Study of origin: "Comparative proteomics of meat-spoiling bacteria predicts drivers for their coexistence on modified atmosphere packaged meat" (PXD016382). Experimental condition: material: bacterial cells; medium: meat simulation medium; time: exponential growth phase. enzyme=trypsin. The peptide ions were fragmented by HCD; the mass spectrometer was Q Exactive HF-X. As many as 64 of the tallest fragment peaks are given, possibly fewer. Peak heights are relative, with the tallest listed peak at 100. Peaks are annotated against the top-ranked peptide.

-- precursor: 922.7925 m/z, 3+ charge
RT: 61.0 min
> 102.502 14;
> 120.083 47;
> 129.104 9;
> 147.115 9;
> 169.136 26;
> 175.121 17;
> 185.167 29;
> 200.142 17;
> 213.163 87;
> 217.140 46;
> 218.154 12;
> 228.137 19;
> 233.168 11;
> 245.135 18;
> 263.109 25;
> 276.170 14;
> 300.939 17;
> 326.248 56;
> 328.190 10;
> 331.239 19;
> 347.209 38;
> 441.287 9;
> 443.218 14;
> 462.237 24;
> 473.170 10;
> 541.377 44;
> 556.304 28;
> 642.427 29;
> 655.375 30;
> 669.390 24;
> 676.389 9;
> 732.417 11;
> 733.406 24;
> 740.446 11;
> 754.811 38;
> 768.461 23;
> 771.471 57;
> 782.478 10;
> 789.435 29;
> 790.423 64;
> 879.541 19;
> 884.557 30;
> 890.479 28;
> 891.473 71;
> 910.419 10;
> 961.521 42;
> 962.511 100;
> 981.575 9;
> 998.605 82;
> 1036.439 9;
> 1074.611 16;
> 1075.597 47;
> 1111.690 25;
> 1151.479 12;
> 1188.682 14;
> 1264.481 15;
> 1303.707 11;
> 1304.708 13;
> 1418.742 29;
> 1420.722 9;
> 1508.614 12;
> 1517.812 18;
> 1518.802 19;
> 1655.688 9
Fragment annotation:
998.61: y9+
771.47: y7+
120.08: imm(F)
217.14: a2+
541.38: y5+
754.81: b13++
884.56: y8+
642.43: y6+
1111.69: y10+
331.24: y3+
245.14: b2+
200.14: y2-H2O+
218.15: y2+
1151.48: b10+
1508.61: b13+
473.17: int. DQND
981.58: y9-NH3+
1655.69: b14+
129.10: y1-H2O+
147.12: y1+
Putative IDs:
- IMSSAMHFMDQNDFINIETPILAK, probability 99%
Modifications: none | Formula: C122H192N30O37S3 | Precursor error: +11.9 ppm | Share of listed intensity explained: 32% | Bonds covered: 12 of 23 | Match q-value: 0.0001 | Measured neutral mass: 2765.356 Da | Order taken from the database: I1-M2, S3-D10, Q11-D13, P20-I21